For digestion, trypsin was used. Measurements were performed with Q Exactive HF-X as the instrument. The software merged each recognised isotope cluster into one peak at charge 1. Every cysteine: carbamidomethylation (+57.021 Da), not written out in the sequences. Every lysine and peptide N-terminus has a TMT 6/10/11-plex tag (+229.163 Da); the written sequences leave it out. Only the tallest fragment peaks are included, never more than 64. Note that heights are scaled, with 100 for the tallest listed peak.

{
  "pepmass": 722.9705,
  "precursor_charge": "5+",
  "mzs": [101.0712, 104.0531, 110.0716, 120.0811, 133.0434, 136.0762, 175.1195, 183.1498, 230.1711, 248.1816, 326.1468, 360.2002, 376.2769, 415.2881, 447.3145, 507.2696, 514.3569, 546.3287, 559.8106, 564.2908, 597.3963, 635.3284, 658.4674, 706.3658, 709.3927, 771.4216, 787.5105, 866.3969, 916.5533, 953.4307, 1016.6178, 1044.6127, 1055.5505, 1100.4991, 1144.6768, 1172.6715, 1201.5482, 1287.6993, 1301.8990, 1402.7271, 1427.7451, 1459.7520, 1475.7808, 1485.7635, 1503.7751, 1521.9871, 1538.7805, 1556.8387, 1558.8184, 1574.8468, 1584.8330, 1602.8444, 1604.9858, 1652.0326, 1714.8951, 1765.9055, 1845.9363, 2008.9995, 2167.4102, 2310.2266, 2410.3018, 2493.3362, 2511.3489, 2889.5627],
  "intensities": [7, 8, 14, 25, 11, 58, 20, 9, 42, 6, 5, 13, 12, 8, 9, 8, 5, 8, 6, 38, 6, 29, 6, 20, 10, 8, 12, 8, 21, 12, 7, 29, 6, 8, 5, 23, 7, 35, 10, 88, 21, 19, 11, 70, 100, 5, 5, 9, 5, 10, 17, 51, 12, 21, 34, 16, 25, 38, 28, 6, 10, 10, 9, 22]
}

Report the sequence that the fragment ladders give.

The neutral mass is 3609.816 Da for the 5+ precursor at m/z 722.9705.

Reading from the C-terminal end, the y series starts at water plus a proton (19.018):
y1 175.1195: +156.1017 = R
y3 360.2002: +185.0807 = a gap (could be A + N, or G + Q, in either order)
y4 507.2696: +147.0694 = F
y5 564.2908: +57.0212 = G
y6 635.3284: +71.0376 = A
y7 706.3658: +71.0374 = A
y8 866.3969: +160.0311 = C(+57.02)
y9 953.4307: +87.0338 = S
y10 1100.4991: +147.0684 = F
y11 1201.5482: +101.0491 = T
y ion 1714.8951: +513.3469 = a gap (could be K(+229.16) + R, in either order)
y ion 1845.9363: +131.0412 = M
y ion 2008.9995: +163.0632 = Y
Delta (MH+ - last y): 1601.82 = an unresolved gap

b-ion ladder, read starting at the N-terminus, from a single proton (1.007):
b2 658.4674: +657.4601 = a gap (could be A + K(+229.16), after taking off the terminal +229.16, in either order)
b3 787.5105: +129.0431 = E
b4 916.5533: +129.0428 = E
b5 1044.6127: +128.0594 = Q
b6 1172.6715: +128.0588 = Q
b7 1287.6993: +115.0278 = D
b8 1402.7271: +115.0278 = D
b9 1503.7751: +101.0480 = T
b10 1602.8444: +99.0693 = V
b11 1765.9055: +163.0611 = Y
b ion 2410.3018: +644.3963 = an unresolved gap
b ion 2511.3489: +101.0471 = T

So far the sequence reads [gap 657.4601]EEQQDDTVYM[gap 513.3469]TFSCAAGF[gap 185.0807]R, with masses in place of the unread parts.

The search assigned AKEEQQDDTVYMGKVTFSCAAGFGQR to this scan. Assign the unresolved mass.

(tmt)-AK(tmt) weighs 657.458, for the gap of 657.4601.
GK(tmt)V weighs 513.348, for the gap of 513.3469.
GQ weighs 185.080, for the gap of 185.0807.
Calculated mass 3609.816 Da; observed 3609.816 Da.

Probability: 99%
Annotation: 101.0712 is imm(Q), 104.0531 is imm(M), 120.0811 is imm(F), 133.0434 is imm(C(cam)), 136.0762 is imm(Y), 175.1195 is y1, 230.1711 is tag ion, 360.2002 is y3, 415.2881 is internal-GK, 507.2696 is y4, 514.3569 is internal-GKV, 546.3287 is internal-MGK, 564.2908 is y5, 635.3284 is y6, 658.4674 is b2, 706.3658 is y7, 709.3927 is internal-YMGK, 787.5105 is b3, 866.3969 is y8, 916.5533 is b4, 953.4307 is y9, 1016.6178 is a5, 1044.6127 is b5, 1100.4991 is y10, 1144.6768 is a6, 1172.6715 is b6, 1201.5482 is y11, 1287.6993 is b7, 1402.7271 is b8, 1475.7808 is a9, 1485.7635 is b9-H2O, 1503.7751 is b9, 1574.8468 is a10, 1584.8330 is b10-H2O, 1602.8444 is b10, 1714.8951 is y14, 1765.9055 is b11, 1845.9363 is y15, 2008.9995 is y16, 2410.3018 is b15, 2493.3362 is b16-H2O, 2511.3489 is b16